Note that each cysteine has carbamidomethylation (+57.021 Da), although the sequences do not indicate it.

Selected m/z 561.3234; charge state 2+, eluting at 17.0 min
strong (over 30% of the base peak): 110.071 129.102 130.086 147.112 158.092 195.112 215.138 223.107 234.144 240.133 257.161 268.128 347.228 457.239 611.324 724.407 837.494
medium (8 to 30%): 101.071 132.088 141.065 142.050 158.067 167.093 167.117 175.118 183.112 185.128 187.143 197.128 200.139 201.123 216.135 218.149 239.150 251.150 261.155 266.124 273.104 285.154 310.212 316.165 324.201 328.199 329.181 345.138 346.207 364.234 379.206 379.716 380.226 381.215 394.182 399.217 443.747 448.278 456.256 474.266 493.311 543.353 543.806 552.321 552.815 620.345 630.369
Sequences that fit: unknown

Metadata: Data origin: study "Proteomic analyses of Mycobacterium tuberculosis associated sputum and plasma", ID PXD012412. The study's record names Mycobacterium tuberculosis and Homo sapiens. The protease used was trypsin. Spectra from Q Exactive, fragmentation method HCD.